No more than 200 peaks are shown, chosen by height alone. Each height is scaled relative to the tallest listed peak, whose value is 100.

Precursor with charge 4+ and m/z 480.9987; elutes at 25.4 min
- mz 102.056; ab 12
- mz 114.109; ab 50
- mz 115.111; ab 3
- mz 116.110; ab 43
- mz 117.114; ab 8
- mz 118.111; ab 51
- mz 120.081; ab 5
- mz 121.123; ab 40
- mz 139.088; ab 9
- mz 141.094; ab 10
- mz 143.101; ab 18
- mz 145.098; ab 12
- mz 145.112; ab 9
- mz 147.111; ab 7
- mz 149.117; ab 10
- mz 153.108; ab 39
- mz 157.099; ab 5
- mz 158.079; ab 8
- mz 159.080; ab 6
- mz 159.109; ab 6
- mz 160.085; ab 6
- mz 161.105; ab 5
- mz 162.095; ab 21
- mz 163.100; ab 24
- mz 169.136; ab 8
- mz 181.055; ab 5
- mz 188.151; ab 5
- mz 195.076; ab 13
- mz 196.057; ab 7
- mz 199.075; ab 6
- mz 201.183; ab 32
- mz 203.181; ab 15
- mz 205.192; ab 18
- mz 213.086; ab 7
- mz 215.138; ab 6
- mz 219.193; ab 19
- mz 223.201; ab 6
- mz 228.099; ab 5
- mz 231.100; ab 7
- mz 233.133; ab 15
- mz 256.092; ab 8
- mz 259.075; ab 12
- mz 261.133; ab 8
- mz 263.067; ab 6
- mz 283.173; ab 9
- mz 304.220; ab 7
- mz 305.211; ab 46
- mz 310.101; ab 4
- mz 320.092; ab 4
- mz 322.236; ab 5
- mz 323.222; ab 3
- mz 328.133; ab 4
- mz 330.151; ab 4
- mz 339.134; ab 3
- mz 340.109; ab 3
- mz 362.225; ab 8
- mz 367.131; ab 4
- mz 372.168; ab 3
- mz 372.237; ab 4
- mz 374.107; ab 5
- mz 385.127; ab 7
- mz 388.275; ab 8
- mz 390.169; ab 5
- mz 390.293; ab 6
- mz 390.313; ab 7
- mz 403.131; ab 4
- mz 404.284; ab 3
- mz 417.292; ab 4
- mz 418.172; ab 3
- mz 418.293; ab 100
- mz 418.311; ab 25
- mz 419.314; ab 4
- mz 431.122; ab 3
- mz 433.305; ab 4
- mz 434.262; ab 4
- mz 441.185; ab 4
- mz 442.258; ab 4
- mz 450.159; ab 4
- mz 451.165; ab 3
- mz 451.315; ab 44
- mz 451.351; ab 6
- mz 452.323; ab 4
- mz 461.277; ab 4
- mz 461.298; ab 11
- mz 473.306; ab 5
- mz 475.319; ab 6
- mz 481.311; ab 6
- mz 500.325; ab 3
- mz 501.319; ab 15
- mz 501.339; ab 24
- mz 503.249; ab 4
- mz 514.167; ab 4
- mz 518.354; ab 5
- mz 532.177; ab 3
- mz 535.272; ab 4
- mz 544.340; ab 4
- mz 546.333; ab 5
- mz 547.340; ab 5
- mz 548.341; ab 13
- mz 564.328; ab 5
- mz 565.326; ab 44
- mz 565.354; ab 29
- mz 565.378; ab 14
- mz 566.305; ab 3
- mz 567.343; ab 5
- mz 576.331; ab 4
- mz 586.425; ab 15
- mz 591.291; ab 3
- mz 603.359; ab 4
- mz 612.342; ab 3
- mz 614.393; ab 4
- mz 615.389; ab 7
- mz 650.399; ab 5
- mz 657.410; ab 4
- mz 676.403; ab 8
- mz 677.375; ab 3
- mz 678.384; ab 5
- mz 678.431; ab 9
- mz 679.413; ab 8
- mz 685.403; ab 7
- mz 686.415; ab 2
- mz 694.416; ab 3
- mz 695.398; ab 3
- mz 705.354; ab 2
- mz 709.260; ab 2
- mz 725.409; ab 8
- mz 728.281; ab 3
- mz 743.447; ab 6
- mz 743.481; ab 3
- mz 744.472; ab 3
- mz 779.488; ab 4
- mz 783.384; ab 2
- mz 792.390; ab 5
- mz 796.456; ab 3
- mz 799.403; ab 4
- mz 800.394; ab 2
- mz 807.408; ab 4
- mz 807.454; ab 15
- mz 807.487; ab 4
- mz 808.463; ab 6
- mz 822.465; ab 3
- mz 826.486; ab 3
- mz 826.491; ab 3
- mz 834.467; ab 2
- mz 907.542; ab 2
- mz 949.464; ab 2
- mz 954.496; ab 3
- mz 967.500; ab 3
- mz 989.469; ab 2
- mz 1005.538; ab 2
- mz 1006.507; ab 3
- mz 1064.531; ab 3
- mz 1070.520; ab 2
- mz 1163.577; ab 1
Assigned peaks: 114.11: reporter; 115.11: reporter; 116.11: reporter; 117.11: reporter; 118.11: reporter; 121.12: reporter; 305.21: whole tag; 390.17: internal-M[Oxidation]IE; 390.29: a1; 418.29: b1; 433.31: y1-H2O; 451.32: y1; 565.33: b2; 565.35: y2; 677.38: y3-NH3; 807.45: b4; 808.46: b4 13C; 967.50: y6; 1163.58: b8-CH4SO
Peptide call: [iTRAQ8plex]-LM[Oxidation]IEM[Oxidation]DGTENK[iTRAQ8plex]
Posterior probability: 99%
PTMs: an iTRAQ 8-plex tag on the N-terminus, oxidation on M2, oxidation on M5 and an iTRAQ 8-plex tag on K11 | Mass error: -7.1 ppm | Matched intensity: 35% | Protein: phosphopyruvate hydratase (ENO1, A0ABI8AHC4) | Residues whose order the peaks leave open: I3-E4, D6-E9

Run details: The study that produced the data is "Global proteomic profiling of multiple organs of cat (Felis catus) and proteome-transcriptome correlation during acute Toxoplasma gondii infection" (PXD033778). Organism(s): Felis catus. The proteins had been digested by trypsin. Mass spectrometer: TripleTOF 5600.